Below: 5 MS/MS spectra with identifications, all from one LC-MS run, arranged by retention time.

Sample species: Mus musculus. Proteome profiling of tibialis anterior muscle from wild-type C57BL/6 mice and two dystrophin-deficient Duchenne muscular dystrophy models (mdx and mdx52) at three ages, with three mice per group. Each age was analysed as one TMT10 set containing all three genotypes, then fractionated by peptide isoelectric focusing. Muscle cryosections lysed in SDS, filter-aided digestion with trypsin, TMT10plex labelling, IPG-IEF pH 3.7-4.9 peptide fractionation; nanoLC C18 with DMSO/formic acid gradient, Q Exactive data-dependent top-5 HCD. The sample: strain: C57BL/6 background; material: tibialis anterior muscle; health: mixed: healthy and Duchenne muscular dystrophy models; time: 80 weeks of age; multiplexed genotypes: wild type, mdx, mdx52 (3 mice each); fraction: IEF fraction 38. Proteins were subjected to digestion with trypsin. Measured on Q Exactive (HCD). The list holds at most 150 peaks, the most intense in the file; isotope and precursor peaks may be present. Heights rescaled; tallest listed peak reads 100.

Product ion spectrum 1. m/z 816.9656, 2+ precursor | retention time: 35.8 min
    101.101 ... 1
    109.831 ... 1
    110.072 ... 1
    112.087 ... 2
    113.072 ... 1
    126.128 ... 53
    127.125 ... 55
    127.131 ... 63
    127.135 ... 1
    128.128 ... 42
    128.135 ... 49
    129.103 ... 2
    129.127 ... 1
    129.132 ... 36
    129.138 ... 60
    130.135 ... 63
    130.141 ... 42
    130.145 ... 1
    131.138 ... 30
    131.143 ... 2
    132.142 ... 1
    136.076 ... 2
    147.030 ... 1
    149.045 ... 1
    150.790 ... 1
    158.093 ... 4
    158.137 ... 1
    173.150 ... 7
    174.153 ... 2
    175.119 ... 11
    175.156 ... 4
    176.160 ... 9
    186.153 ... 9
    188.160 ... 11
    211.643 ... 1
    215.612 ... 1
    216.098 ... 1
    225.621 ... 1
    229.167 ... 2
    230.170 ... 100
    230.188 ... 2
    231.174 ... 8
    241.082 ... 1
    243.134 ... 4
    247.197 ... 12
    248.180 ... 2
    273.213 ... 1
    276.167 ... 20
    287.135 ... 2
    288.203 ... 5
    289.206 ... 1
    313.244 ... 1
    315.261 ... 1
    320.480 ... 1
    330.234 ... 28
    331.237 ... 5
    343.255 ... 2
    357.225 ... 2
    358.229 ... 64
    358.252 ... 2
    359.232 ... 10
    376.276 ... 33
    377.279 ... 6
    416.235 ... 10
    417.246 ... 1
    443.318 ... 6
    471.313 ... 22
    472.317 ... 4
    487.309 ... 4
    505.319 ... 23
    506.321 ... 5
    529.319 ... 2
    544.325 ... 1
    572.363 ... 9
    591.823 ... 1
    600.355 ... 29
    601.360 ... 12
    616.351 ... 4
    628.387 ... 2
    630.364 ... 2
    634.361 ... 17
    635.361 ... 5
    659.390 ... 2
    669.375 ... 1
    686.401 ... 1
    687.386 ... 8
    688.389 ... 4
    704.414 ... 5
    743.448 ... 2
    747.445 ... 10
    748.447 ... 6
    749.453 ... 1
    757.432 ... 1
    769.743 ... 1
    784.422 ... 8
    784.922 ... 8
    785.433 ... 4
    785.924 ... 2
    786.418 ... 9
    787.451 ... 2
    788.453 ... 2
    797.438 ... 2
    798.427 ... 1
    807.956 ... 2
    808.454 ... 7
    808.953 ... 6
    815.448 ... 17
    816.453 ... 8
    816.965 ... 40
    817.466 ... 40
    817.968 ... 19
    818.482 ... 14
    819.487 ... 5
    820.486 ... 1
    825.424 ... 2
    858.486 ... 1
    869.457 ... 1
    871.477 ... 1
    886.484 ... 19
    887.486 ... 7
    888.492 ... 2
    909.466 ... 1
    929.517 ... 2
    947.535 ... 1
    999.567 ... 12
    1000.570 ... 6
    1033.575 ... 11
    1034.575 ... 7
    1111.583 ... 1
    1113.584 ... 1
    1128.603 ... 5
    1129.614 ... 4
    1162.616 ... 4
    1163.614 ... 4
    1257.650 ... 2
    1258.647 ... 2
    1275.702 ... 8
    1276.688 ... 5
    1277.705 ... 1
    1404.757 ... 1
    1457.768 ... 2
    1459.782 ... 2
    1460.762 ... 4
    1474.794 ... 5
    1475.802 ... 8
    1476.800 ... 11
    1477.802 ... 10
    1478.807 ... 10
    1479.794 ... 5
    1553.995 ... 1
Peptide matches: {"[TMT6plex]-QLESQALEEK[TMT6plex]": 0.99}
Precursor error: +1.9 ppm
Share of listed intensity explained: 79%
Measured neutral mass: 1631.917 Da
Peak labels: 376.276 [y1], 505.319 [y2], 634.361 [y3], 747.445 [y4], 1033.575 [y7], 1162.616 [y8], 1275.702 [y9], 358.229 [b1], 471.313 [b2], 600.355 [b3], 687.386 [b4], 886.484 [b6], 999.567 [b7], 1128.603 [b8], 1257.650 [b9], 487.309 [y2-H2O], 616.351 [y3-H2O], 929.517 [y6-NH3], 669.375 [b4-H2O], 797.438 [b5-H2O], 798.427 [b5-NH3], 869.457 [b6-NH3], 1111.583 [b8-NH3], 330.234 [a1], 443.318 [a2], 572.363 [a3], 659.390 [a4], 858.486 [a6], 807.956 [precursor-H2O^2+], 808.454 [precursor-NH3^2+], 816.965 [precursor^2+], 216.098 [int. SQ], 243.134 [int. LE], 287.135 [int. SQA], 230.170 [whole tag], 126.128 [tag reporter], 127.125 [tag reporter], 127.131 [tag reporter], 127.135 [tag reporter], 128.128 [tag reporter], 128.135 [tag reporter], 129.127 [tag reporter], 129.132 [tag reporter], 129.138 [tag reporter], 130.135 [tag reporter], 130.141 [tag reporter], 130.145 [tag reporter], 131.138 [tag reporter], 131.143 [tag reporter], 132.142 [tag reporter isotope], 231.174 [whole tag isotope], 331.237 [a1 isotope], 359.232 [b1 isotope], 377.279 [y1 isotope], 472.317 [b2 isotope], 506.321 [y2 isotope], 601.360 [b3 isotope], 635.361 [y3 isotope], 688.389 [b4 isotope], 748.447 [y4 isotope], 749.453 [y4 2nd isotope], 808.953 [precursor-NH3^2+ isotope], 817.466 [precursor^2+ isotope], 817.968 [precursor^2+ 2nd isotope], 887.486 [b6 isotope], 888.492 [b6 2nd isotope], 1000.570 [b7 isotope], 1034.575 [y7 isotope], 1129.614 [b8 isotope], 1163.614 [y8 isotope], 1258.647 [b9 isotope]

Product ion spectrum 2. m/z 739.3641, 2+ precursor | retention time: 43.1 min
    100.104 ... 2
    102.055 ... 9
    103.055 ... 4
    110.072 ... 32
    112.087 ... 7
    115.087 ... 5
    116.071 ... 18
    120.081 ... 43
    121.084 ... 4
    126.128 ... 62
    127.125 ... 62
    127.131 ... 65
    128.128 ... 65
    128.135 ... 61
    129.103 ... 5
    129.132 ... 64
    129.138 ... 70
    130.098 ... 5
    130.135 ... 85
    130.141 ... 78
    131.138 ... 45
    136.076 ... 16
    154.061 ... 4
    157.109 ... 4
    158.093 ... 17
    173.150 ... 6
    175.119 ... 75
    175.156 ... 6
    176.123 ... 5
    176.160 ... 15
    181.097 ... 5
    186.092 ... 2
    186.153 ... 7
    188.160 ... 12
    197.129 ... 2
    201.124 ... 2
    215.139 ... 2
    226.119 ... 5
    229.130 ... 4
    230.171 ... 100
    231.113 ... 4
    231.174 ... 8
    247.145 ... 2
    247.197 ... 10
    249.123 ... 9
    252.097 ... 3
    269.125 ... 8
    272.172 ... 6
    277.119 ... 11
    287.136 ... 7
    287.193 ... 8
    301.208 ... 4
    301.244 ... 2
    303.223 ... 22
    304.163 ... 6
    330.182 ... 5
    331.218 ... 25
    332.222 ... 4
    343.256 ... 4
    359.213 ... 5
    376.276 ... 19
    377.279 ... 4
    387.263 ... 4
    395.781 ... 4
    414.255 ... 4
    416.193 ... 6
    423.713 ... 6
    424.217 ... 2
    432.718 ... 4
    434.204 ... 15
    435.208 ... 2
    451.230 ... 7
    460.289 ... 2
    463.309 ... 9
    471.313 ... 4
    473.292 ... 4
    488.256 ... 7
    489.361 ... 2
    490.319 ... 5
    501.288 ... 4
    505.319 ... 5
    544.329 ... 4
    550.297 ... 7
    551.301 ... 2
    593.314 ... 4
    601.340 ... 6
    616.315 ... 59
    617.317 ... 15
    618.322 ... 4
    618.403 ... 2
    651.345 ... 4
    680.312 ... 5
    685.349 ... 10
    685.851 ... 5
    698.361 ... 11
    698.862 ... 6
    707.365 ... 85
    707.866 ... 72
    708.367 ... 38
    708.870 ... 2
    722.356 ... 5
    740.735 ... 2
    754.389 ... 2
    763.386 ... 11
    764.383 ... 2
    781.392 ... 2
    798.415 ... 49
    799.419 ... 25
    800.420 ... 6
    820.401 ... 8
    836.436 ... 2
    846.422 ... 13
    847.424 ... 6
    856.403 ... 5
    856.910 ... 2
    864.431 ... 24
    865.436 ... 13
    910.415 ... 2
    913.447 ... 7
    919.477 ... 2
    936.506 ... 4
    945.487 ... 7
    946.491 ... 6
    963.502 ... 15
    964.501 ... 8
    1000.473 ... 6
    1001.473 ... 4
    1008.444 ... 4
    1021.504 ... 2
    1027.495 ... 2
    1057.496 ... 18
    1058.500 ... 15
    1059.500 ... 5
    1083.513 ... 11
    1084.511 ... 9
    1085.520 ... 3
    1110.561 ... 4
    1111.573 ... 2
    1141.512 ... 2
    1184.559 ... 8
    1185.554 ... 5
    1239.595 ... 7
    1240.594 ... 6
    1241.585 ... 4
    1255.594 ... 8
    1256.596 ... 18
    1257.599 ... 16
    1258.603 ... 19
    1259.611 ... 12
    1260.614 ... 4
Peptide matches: {"[TMT6plex]-TM[Oxidation]SDFTVFER": 0.99}
Precursor error: +1.0 ppm
Share of listed intensity explained: 72%
Measured neutral mass: 1476.714 Da
Peak labels: 175.119 [y1], 304.163 [y2], 451.230 [y3], 550.297 [y4], 651.345 [y5], 798.415 [y6], 913.447 [y7], 1000.473 [y8], 331.218 [b1], 680.312 [b4], 1027.495 [b7], 157.109 [y1-H2O], 158.093 [y1-NH3], 287.136 [y2-NH3], 434.204 [y3-NH3], 781.392 [y6-NH3], 1083.513 [y9-CH4SO], 414.255 [b2-CH4SO], 501.288 [b3-CH4SO], 616.315 [b4-CH4SO], 763.386 [b5-CH4SO], 864.431 [b6-CH4SO], 910.415 [b6-H2O], 963.502 [b7-CH4SO], 1110.561 [b8-CH4SO], 303.223 [a1], 707.365 [precursor-CH4SO^2+], 102.055 [immonium E], 112.087 [immonium R-NH3], 120.081 [immonium F], 230.171 [whole tag], 126.128 [tag reporter], 127.125 [tag reporter], 127.131 [tag reporter], 128.128 [tag reporter], 128.135 [tag reporter], 129.132 [tag reporter], 129.138 [tag reporter], 130.135 [tag reporter], 130.141 [tag reporter], 131.138 [tag reporter], 121.084 [immonium F isotope], 176.123 [y1 isotope], 231.174 [whole tag isotope], 332.222 [b1 isotope], 435.208 [y3-NH3 isotope], 551.301 [y4 isotope], 617.317 [b4-CH4SO isotope], 618.322 [b4-CH4SO 2nd isotope], 707.866 [precursor-CH4SO^2+ isotope], 708.367 [precursor-CH4SO^2+ 2nd isotope], 708.870 [precursor-CH4SO^2+ 3rd isotope], 764.383 [b5-CH4SO isotope], 799.419 [y6 isotope], 800.420 [y6 2nd isotope], 865.436 [b6-CH4SO isotope], 964.501 [b7-CH4SO isotope], 1001.473 [y8 isotope], 1084.511 [y9-CH4SO isotope], 1085.520 [y9-CH4SO 2nd isotope], 1111.573 [b8-CH4SO isotope]

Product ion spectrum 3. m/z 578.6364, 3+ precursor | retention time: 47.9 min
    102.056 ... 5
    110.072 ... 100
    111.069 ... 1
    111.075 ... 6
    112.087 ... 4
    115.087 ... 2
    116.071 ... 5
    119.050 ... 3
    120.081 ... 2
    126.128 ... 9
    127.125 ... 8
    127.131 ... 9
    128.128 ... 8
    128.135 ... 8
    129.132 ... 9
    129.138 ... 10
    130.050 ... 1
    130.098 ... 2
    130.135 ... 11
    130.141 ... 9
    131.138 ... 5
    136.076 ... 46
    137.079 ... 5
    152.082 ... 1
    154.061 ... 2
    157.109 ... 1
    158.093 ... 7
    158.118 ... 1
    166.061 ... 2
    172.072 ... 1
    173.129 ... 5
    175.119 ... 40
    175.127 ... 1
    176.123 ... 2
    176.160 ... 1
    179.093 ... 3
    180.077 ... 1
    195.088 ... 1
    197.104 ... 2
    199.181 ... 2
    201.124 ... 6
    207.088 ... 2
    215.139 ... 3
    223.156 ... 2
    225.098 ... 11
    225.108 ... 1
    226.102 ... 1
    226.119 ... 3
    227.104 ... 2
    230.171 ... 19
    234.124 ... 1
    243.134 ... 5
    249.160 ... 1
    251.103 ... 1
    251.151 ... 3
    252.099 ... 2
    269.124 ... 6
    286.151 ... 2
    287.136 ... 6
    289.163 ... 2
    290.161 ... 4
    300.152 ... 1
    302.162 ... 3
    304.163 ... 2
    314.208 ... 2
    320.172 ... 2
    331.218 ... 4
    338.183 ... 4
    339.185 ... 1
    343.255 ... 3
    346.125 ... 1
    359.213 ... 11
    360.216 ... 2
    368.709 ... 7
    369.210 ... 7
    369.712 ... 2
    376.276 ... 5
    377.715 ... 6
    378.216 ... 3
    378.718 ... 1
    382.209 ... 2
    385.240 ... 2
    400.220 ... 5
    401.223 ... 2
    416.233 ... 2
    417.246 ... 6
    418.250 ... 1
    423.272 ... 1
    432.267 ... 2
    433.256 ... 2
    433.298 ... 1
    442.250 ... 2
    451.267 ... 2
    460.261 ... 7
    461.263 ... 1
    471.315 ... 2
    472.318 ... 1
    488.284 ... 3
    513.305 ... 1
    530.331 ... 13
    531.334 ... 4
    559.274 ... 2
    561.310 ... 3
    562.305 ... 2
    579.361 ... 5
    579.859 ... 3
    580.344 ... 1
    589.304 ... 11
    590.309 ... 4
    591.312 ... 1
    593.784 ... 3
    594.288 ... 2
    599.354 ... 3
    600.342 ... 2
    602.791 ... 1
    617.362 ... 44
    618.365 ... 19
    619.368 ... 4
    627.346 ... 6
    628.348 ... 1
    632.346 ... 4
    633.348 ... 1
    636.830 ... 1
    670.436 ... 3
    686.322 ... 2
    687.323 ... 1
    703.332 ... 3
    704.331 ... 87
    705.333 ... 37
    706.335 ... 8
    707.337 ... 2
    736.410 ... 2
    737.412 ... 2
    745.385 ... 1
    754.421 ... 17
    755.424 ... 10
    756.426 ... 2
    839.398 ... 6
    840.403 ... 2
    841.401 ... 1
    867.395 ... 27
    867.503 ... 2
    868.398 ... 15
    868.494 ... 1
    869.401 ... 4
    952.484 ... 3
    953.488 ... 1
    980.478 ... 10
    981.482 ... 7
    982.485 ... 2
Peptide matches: {"[TMT6plex]-ETEDYLHSLLER": 0.99}
Precursor error: +2.2 ppm
Share of listed intensity explained: 87%
Measured neutral mass: 1732.887 Da
Peak labels: 175.119 [y1], 304.163 [y2], 417.246 [y3], 530.331 [y4], 617.362 [y5], 754.421 [y6], 377.715 [y6^2+], 867.503 [y7], 359.213 [b1], 460.261 [b2], 589.304 [b3], 704.331 [b4], 867.395 [b5], 980.478 [b6], 559.274 [b7^2+], 602.791 [b8^2+], 157.109 [y1-H2O], 158.093 [y1-NH3], 286.151 [y2-H2O], 287.136 [y2-NH3], 400.220 [y3-NH3], 513.305 [y4-NH3], 599.354 [y5-H2O], 600.342 [y5-NH3], 736.410 [y6-H2O], 368.709 [y6-H2O^2+], 442.250 [b2-H2O], 686.322 [b4-H2O], 593.784 [b8-H2O^2+], 331.218 [a1], 432.267 [a2], 561.310 [a3], 839.398 [a5], 952.484 [a6], 173.129 [int. SL-CO], 197.104 [int. HS-CO], 201.124 [int. SL], 207.088 [int. HS-H2O], 215.139 [int. LE-CO], 223.156 [int. LH-CO], 225.098 [int. HS], 243.134 [int. LE], 251.151 [int. LH], 314.208 [int. SLL], 320.172 [int. LHS-H2O], 338.183 [int. LHS], 346.125 [int. TED], 451.267 [int. LHSL], 102.056 [immonium E], 110.072 [immonium H], 112.087 [immonium R-NH3], 136.076 [immonium Y], 230.171 [whole tag], 126.128 [tag reporter], 127.125 [tag reporter], 127.131 [tag reporter], 128.128 [tag reporter], 128.135 [tag reporter], 129.132 [tag reporter], 129.138 [tag reporter], 130.135 [tag reporter], 130.141 [tag reporter], 131.138 [tag reporter], 111.075 [immonium H isotope], 137.079 [immonium Y isotope], 176.123 [y1 isotope], 226.102 [int. HS isotope], 339.185 [int. LHS isotope], 360.216 [b1 isotope], 378.216 [y6^2+ isotope], 378.718 [y6^2+ 2nd isotope], 401.223 [y3-NH3 isotope], 418.250 [y3 isotope], 461.263 [b2 isotope], 531.334 [y4 isotope], 590.309 [b3 isotope], 591.312 [b3 2nd isotope], 594.288 [b8-H2O^2+ isotope], 618.365 [y5 isotope], 619.368 [y5 2nd isotope], 687.323 [b4-H2O isotope], 705.333 [b4 isotope], 706.335 [b4 2nd isotope], 707.337 [b4 3rd isotope], 737.412 [y6-H2O isotope], 755.424 [y6 isotope], 756.426 [y6 2nd isotope], 840.403 [a5 isotope], 841.401 [a5 2nd isotope], 868.398 [b5 isotope], 869.401 [b5 2nd isotope], 953.488 [a6 isotope], 981.482 [b6 isotope], 982.485 [b6 2nd isotope]

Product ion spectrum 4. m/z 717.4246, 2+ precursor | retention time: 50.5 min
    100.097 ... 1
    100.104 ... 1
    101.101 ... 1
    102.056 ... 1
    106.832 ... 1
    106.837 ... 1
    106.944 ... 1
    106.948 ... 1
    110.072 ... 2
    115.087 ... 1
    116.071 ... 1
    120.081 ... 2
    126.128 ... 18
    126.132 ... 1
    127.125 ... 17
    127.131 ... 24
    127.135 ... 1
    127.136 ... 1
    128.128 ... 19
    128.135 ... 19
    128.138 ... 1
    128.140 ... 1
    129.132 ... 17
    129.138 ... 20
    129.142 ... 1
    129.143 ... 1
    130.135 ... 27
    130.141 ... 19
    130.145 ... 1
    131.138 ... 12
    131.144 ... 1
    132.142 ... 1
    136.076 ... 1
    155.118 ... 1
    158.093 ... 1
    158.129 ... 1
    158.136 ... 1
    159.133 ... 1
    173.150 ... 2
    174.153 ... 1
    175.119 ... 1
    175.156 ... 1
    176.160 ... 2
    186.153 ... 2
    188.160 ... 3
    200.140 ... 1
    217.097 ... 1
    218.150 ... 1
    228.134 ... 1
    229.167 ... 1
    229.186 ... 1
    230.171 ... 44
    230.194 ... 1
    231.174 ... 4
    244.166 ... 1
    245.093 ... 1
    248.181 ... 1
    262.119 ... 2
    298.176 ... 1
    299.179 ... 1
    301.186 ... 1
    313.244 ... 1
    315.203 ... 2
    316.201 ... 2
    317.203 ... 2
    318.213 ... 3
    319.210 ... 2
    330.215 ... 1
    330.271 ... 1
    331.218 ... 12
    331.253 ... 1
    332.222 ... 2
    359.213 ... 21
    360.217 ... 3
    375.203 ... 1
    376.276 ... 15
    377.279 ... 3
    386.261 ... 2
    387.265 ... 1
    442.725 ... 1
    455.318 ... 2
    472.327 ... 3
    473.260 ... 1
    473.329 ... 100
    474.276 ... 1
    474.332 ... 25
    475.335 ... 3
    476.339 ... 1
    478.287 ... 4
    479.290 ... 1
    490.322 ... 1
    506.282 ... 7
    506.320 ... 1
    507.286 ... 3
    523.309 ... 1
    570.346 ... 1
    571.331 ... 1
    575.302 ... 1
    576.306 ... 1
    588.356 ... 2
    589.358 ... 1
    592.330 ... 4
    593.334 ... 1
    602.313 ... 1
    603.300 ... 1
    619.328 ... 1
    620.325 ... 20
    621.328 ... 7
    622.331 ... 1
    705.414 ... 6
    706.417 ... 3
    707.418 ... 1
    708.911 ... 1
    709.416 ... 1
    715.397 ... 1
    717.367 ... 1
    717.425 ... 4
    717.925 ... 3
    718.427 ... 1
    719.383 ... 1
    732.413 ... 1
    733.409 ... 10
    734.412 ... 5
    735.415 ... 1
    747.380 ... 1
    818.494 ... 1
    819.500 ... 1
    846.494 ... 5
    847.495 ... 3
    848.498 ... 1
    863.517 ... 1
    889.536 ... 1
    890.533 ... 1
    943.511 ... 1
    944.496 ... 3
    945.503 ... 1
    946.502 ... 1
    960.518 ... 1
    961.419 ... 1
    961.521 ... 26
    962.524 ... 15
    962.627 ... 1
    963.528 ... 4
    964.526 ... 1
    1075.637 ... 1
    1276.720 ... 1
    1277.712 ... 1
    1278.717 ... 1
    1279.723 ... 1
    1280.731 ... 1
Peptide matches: {"[TMT6plex]-EFNLLDPK[TMT6plex]": 0.85, "[TMT6plex]-EFNLIDPK[TMT6plex]": 0.15}
The I/L forms fit the peaks equally well.
Precursor error: +1.0 ppm
Share of listed intensity explained: 92%
Measured neutral mass: 1432.835 Da
Peak labels (best match): 376.276 [y1], 473.329 [y2], 588.356 [y3], 1075.637 [y7], 359.213 [b1], 506.282 [b2], 620.325 [b3], 733.409 [b4], 846.494 [b5], 961.521 [b6], 455.318 [y2-H2O], 570.346 [y3-H2O], 571.331 [y3-NH3], 602.313 [b3-H2O], 603.300 [b3-NH3], 715.397 [b4-H2O], 943.511 [b6-H2O], 944.496 [b6-NH3], 331.218 [a1], 478.287 [a2], 592.330 [a3], 705.414 [a4], 818.494 [a5], 708.911 [precursor-NH3^2+], 717.425 [precursor^2+], 200.140 [int. NL-CO], 228.134 [int. NL], 262.119 [int. FN], 375.203 [int. FNL], 102.056 [immonium E], 120.081 [immonium F], 230.171 [whole tag], 126.128 [tag reporter], 126.132 [tag reporter], 127.125 [tag reporter], 127.131 [tag reporter], 127.135 [tag reporter], 127.136 [tag reporter], 128.128 [tag reporter], 128.135 [tag reporter], 128.138 [tag reporter], 128.140 [tag reporter], 129.132 [tag reporter], 129.138 [tag reporter], 129.142 [tag reporter], 129.143 [tag reporter], 130.135 [tag reporter], 130.141 [tag reporter], 130.145 [tag reporter], 131.138 [tag reporter], 131.144 [tag reporter], 132.142 [tag reporter isotope], 231.174 [whole tag isotope], 332.222 [a1 isotope], 360.217 [b1 isotope], 377.279 [y1 isotope], 474.332 [y2 isotope], 475.335 [y2 2nd isotope], 476.339 [y2 3rd isotope], 479.290 [a2 isotope], 507.286 [b2 isotope], 589.358 [y3 isotope], 593.334 [a3 isotope], 621.328 [b3 isotope], 622.331 [b3 2nd isotope], 706.417 [a4 isotope], 707.418 [a4 2nd isotope], 709.416 [precursor-NH3^2+ isotope], 717.925 [precursor^2+ isotope], 718.427 [precursor^2+ 2nd isotope], 734.412 [b4 isotope], 735.415 [b4 2nd isotope], 819.500 [a5 isotope], 847.495 [b5 isotope], 848.498 [b5 2nd isotope], 945.503 [b6-NH3 isotope], 946.502 [b6-NH3 2nd isotope], 962.524 [b6 isotope], 963.528 [b6 2nd isotope], 964.526 [b6 3rd isotope]

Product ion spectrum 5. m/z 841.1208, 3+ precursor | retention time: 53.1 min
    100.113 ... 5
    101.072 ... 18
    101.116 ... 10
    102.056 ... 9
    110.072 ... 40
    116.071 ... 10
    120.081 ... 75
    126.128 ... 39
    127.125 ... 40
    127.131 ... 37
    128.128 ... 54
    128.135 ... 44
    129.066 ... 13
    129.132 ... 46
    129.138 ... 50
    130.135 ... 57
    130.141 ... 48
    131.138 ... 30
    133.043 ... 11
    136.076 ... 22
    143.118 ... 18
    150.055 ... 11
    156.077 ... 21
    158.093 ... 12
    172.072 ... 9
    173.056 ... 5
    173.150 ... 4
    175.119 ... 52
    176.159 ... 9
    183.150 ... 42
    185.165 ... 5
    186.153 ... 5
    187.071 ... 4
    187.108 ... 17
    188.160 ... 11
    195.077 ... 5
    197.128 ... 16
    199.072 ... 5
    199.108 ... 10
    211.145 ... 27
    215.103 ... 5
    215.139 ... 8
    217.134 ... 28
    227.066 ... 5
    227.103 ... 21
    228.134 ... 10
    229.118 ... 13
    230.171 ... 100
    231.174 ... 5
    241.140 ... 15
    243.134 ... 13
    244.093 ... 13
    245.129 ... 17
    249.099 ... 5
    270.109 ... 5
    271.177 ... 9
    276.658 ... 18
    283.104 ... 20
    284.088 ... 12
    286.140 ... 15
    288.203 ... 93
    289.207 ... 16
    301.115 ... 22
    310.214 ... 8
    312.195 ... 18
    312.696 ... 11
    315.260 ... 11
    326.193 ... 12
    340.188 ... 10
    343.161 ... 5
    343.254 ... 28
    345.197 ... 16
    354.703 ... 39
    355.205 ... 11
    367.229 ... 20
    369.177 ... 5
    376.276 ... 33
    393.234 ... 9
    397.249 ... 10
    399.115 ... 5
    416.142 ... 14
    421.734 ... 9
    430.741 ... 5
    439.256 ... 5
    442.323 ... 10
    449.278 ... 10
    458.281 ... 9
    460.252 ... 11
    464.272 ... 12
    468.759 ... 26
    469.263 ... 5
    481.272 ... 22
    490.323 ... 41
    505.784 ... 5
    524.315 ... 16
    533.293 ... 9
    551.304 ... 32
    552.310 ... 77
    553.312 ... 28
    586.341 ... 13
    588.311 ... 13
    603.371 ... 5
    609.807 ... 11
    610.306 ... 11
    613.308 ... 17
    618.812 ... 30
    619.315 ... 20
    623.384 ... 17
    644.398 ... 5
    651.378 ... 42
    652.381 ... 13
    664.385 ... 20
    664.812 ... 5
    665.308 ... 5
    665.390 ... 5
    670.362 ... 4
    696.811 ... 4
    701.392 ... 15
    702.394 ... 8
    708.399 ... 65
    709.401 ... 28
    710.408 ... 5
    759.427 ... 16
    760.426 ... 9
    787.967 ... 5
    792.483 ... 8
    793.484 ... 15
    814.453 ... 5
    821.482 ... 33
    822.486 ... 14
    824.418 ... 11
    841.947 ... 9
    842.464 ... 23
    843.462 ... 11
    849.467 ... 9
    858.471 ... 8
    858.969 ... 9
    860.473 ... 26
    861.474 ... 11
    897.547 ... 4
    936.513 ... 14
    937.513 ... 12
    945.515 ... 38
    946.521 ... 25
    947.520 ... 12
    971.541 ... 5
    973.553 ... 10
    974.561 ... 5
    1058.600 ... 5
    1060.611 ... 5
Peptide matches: {"[TMT6plex]-HGGAVGIDGQDVQLPFLQGDLR": 0.99}
Precursor error: +4.7 ppm
Share of listed intensity explained: 68%
Measured neutral mass: 2520.341 Da
Peak labels: 175.119 [y1], 288.203 [y2], 460.252 [y4], 588.311 [y5], 701.392 [y6], 945.515 [y8], 1058.600 [y9], 367.229 [b1], 481.272 [b3], 241.140 [b3^2+], 552.310 [b4], 276.658 [b4^2+], 651.378 [b5], 326.193 [b5^2+], 708.399 [b6], 354.703 [b6^2+], 821.482 [b7], 936.513 [b8], 468.759 [b8^2+], 618.812 [b11^2+], 158.093 [y1-NH3], 271.177 [y2-NH3], 609.807 [b11-H2O^2+], 610.306 [b11-NH3^2+], 524.315 [a4], 623.384 [a5], 793.484 [a7], 129.066 [int. GA], 173.056 [int. DG], 183.150 [int. LP-CO], 187.108 [int. DV-CO], 211.145 [int. LP], 215.103 [int. DV], 217.134 [int. PF-CO], 228.134 [int. VQ], 229.118 [int. ID], 244.093 [int. QD], 245.129 [int. PF], 286.140 [int. GID], 301.115 [int. DGQ], 343.161 [int. QDV], 416.142 [int. DGQD], 101.072 [immonium Q], 110.072 [immonium H], 120.081 [immonium F], 230.171 [whole tag], 126.128 [tag reporter], 127.125 [tag reporter], 127.131 [tag reporter], 128.128 [tag reporter], 128.135 [tag reporter], 129.132 [tag reporter], 129.138 [tag reporter], 130.135 [tag reporter], 130.141 [tag reporter], 131.138 [tag reporter], 231.174 [whole tag isotope], 289.207 [y2 isotope], 355.205 [b6^2+ isotope], 469.263 [b8^2+ isotope], 553.312 [b4 isotope], 619.315 [b11^2+ isotope], 652.381 [b5 isotope], 702.394 [y6 isotope], 709.401 [b6 isotope], 710.408 [b6 2nd isotope], 822.486 [b7 isotope], 937.513 [b8 isotope], 946.521 [y8 isotope], 947.520 [y8 2nd isotope]